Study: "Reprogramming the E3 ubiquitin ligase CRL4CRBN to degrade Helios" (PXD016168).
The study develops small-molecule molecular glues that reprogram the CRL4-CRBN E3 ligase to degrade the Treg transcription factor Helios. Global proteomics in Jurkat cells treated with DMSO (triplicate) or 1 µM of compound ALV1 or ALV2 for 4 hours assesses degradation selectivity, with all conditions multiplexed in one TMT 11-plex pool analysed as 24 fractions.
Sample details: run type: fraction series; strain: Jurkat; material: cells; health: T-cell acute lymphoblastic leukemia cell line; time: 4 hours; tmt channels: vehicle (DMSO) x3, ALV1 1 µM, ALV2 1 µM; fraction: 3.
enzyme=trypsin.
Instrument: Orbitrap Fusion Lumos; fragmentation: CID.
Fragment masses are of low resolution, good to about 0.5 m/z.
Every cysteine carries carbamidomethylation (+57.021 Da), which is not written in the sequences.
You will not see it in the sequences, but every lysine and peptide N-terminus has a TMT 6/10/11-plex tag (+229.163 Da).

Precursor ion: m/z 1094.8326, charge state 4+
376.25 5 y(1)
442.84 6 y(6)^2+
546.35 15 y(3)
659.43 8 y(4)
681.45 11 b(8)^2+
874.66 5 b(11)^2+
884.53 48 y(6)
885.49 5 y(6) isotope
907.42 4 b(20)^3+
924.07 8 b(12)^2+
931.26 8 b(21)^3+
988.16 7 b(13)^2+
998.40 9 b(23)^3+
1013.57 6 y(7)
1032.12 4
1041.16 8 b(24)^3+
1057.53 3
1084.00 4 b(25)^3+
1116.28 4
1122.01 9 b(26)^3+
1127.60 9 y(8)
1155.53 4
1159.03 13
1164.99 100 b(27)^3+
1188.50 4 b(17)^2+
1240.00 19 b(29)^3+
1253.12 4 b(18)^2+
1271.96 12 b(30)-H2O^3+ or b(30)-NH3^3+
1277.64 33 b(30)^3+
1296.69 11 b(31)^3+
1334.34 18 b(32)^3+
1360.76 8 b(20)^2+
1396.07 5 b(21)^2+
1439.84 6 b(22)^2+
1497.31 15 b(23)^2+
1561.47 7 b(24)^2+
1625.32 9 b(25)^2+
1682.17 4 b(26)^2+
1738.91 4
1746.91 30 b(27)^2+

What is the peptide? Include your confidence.
  RKPPVPLDWAEVQSQGEETNASDQQNEPQLGLK [confident, 99%]

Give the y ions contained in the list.
y1, y3, y4, y6, y7 and y8.

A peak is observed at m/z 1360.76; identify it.
The peak at m/z 1360.76 belongs to b(20)^2+, i.e. the first 20 residues (RKPPVPLDWAEVQSQGEETN), charge 2+.